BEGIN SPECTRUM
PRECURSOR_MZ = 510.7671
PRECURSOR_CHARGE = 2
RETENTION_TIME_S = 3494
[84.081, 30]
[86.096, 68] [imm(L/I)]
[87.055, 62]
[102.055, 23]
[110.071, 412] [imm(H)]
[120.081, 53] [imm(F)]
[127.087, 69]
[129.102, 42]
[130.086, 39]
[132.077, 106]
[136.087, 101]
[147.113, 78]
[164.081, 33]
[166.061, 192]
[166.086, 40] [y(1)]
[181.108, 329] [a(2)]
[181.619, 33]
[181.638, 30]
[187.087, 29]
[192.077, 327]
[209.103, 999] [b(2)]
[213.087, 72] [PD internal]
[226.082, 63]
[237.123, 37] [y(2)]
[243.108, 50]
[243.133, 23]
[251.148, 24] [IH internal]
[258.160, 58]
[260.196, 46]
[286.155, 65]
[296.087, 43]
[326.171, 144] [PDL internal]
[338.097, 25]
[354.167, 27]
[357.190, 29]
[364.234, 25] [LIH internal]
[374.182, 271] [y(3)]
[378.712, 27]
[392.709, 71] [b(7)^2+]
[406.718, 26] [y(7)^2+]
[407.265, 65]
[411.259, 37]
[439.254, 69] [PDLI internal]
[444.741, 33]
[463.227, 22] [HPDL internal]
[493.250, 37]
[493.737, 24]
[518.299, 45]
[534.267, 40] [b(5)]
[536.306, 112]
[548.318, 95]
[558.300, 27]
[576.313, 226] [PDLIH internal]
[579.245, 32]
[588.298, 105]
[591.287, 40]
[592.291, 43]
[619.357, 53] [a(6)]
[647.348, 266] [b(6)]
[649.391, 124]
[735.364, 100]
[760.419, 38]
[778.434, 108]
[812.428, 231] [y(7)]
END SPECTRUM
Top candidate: AHPDLIHAF (95%)
Theoretical neutral mass: 1019.5189 Da
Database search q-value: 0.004

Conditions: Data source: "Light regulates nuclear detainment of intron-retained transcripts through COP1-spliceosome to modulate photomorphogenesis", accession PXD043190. Source species: Arabidopsis thaliana. Conditions of this sample: genotype: DCS2 overexpression (YFP tag); treatment: immunoprecipitation bait DCS2 (YFP tag). Protease: trypsin. The fragmentation method was HCD, and the measurements were made on Orbitrap Fusion.